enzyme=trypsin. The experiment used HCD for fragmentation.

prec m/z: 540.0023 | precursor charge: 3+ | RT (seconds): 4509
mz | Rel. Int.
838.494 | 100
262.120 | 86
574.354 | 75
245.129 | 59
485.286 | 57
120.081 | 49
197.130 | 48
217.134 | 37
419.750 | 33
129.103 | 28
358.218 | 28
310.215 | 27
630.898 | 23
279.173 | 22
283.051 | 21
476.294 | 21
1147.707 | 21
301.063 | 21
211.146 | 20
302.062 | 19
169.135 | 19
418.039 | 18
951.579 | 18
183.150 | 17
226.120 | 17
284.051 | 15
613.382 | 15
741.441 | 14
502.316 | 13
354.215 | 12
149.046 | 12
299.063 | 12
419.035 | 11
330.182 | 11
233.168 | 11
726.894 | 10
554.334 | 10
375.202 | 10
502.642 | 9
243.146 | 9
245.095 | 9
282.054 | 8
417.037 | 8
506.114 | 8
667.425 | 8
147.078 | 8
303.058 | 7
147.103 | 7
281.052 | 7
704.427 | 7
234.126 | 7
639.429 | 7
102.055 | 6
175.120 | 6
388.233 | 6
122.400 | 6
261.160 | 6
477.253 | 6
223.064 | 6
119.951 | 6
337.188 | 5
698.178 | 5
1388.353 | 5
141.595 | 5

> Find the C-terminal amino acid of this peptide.
Arginine (R).

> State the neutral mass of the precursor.
It is 1616.985 Da, since (m/z − 1.00728) × 3 gives that value.

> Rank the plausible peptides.
IPFLPVLPQKPGGVR (prob. 0.99)

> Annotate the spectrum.
838.494 y8
574.354 y11^2+
245.129 int. PF
485.286 y5
120.081 Imm-F
197.130 int. PV
217.134 int. PF-CO
419.750 y8^2+
358.218 b3
310.215 int. LPV
630.898 y12^2+
476.294 y9^2+
1147.707 y11
211.146 b2
169.135 int. PV-CO
951.579 y9
183.150 a2
226.120 int. PQ
613.382 y6
741.441 y7
354.215 int. PQK
233.168 int. FL-CO
554.334 int. PFLPV
243.146 y5^2+
667.425 b6
704.427 y13^2+
639.429 a6
175.120 y1
388.233 y4
261.160 int. FL